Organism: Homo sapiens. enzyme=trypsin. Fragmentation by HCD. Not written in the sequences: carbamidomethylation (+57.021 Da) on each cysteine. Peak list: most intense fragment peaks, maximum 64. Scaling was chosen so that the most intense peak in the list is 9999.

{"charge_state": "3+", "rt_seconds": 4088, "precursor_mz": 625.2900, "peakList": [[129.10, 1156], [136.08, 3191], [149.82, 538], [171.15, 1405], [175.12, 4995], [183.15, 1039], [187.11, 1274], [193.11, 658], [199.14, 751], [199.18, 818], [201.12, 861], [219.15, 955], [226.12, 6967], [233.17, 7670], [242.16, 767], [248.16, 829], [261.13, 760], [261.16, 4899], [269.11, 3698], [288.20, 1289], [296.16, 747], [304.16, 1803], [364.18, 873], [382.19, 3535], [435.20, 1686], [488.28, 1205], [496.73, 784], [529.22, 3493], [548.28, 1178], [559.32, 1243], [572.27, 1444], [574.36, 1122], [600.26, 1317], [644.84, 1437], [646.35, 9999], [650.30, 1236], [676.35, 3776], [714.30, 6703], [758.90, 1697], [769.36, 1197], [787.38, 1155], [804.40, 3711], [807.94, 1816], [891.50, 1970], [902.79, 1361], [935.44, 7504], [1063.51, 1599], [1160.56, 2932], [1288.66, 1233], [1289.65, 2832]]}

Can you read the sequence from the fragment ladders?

Precursor m/z = 625.2900, charge = 3+, neutral mass = 1872.848 Da.

Reading the y ions from the C-terminus, with water plus a proton (19.018) as the start:
y1 175.12: +156.10 = R
y2 304.16: +129.04 = E
y3 435.20: +131.04 = M
y4 548.28: +113.08 = L/I
y5 676.35: +128.07 = Q
y6 804.40: +128.05 = Q
y7 935.44: +131.04 = M
y8 1063.51: +128.07 = Q
y9 1160.56: +97.05 = P
Subtracting the last y ion from MH+: 713.30 = an unread stretch

b ions: N-terminus first, starting mass one proton (1.007):
b2 269.11: +268.10 = a gap that may be H + M (this step gives no order)
b3 382.19: +113.08 = L/I
b4 529.22: +147.03 = M(+15.99)
b5 600.26: +71.04 = A
b6 714.30: +114.04 = N

From these steps alone: [268.10]LM[Oxidation]ANPQMQQLMER. I and L are not distinguished.

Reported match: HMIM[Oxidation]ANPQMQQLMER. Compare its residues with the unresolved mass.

HM accounts for the 268.10 gap (calc. 268.099).
Whole peptide: calculated 1872.847 Da, measured 1872.848.

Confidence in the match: confident
Matched peaks: 175.12 y1 | 226.12 internal PQ | 269.11 b2 | 304.16 y2 | 364.18 b3-H2O | 382.19 b3 | 435.20 y3 | 529.22 b4 | 548.28 y4 | 572.27 y9-NH3^2+ | 600.26 b5 | 676.35 y5 | 714.30 b6 | 787.38 y6-NH3 | 804.40 y6 | 935.44 y7 | 1063.51 y8 | 1160.56 y9